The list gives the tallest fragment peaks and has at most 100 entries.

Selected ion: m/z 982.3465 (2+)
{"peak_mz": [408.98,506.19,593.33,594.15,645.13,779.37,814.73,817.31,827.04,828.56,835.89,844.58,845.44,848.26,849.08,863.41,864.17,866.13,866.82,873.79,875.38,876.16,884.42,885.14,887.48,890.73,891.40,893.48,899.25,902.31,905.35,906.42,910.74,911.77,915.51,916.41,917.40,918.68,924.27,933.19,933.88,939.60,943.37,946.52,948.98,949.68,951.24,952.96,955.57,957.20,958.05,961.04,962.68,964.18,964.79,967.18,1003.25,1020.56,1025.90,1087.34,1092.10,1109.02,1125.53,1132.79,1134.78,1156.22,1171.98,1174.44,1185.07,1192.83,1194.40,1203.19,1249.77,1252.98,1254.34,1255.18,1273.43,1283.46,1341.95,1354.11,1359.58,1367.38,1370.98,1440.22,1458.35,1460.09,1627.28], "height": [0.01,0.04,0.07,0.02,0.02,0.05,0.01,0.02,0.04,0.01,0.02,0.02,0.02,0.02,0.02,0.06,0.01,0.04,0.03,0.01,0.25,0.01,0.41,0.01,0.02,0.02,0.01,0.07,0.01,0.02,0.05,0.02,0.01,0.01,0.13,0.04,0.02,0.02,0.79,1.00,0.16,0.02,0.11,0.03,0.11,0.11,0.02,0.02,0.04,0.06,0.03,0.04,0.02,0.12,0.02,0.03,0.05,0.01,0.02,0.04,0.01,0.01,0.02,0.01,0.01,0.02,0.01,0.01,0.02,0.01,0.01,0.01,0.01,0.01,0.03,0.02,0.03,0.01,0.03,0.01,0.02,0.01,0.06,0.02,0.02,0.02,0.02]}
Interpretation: T[Phospho]HSTSSS[Phospho]IGS[Phospho]GESPFSR
Confidence: long shot
Not ruled out: T[Phospho]HSTS[Phospho]SSIGS[Phospho]GESPFSR (long shot); T[Phospho]HSTSS[Phospho]SIGS[Phospho]GESPFSR (long shot); T[Phospho]HS[Phospho]TSSSIGS[Phospho]GESPFSR (long shot)
Explained peaks under the best match: 933.19 [prec-H3PO4^2+] | 943.37 [b8-H2O] | 863.41 [b8-H3PO4] | 1003.25 [y9] | 905.35 [y9-H3PO4] | 779.37 [y7] | 506.19 [y4] | 961.04 [b8] | 1087.34 [b10-H3PO4] | 1273.43 [b12-H3PO4] | 1458.35 [b13] | 906.42 [y9-H3PO4 M+1] | 1359.58 [y13-H3PO4]

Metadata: The sample comes from Mus musculus. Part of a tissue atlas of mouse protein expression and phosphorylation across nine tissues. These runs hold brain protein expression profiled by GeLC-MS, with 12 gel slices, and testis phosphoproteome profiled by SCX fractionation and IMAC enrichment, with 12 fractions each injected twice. Experimental condition: run type: fraction series; material: testis; extract: phosphopeptides, SCX-IMAC enrichment; fraction: 2. Protein cleavage by trypsin. For these measurements the instrument was LTQ Orbitrap and fragmentation was done by CID. Low-resolution MS/MS; allow 0.5 m/z on fragment masses.